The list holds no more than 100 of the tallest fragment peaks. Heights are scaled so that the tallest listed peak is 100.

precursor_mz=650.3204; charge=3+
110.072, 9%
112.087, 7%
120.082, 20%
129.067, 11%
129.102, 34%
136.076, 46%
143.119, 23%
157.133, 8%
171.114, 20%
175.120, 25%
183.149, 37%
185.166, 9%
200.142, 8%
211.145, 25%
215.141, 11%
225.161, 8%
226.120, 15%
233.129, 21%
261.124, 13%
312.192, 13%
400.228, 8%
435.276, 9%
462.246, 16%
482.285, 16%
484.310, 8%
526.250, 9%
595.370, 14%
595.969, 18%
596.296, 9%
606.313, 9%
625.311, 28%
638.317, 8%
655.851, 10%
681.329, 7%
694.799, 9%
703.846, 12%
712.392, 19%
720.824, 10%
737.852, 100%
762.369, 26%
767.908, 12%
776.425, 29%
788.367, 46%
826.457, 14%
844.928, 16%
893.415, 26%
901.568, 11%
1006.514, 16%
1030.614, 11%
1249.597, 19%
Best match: YPITPQNEIMHYWTR
Conf.: 99%
Mods: none | Elemental formula: C90H129N23O24S | Intensity explained: 57% | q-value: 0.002
Fragment assignments: 737.852 y11²⁺ | 136.076 immonium Y | 788.367 y12²⁺ | 183.149 int(PI-CO) | 625.311 y4 | 893.415 y6 | 762.369 y5 | 211.145 int(PI) | 175.120 y1 | 233.129 a2 | 1249.597 y9 | 595.969 y14³⁺ | 462.246 y3 | 844.928 y13²⁺ | 226.120 int(PQ) | 261.124 b2 | 312.192 int(PIT) | 215.141 int(IT) | 110.072 immonium H | 112.087 immonium R-NH3

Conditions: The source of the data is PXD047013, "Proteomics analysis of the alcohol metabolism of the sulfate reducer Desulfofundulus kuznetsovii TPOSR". Biological source: Desulfofundulus sp. TPOSR. The sample: strain: TPOSR (DSM 110707); genome: GCF_011393055.1; material: cells; treatment: lactate (20 mM) as electron donor; time: mid-exponential phase. For digestion, trypsin was used. The instrument was Orbitrap Exploris 480, and the fragmentation method was HCD.